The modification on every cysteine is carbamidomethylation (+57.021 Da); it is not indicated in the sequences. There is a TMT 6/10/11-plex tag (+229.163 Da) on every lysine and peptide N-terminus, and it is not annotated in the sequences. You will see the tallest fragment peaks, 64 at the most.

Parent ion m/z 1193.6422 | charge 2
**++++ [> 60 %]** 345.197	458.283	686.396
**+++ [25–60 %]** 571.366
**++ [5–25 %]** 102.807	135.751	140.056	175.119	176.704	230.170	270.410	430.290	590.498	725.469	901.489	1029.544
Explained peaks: y1 at 175.12, tag ion at 230.17, b1 at 345.20, a2 at 430.29, b2 at 458.28, b3 at 571.37, b4 at 686.40, y6 at 725.47, b6 at 901.49, b7 at 1029.54
Rank 1: DLIDQSQSSGSGSGLPLLVQR, high, 90%
Elemental formula: C98[13C]4H173N28[15N]O36 | Matched intensity: 86% | Backbone bonds with an ion: 8 of 20 | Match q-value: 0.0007 | Residues whose order the peaks leave open: Q5-S6, S8-L15, P16-Q20

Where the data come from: The sample derives from Homo sapiens. Experimental condition: material: lysate mix of HEK293, K-562, HepG2 cells and placenta; method: kinobeads pull-down, TMT labelled. Proteins were cut into peptides with trypsin.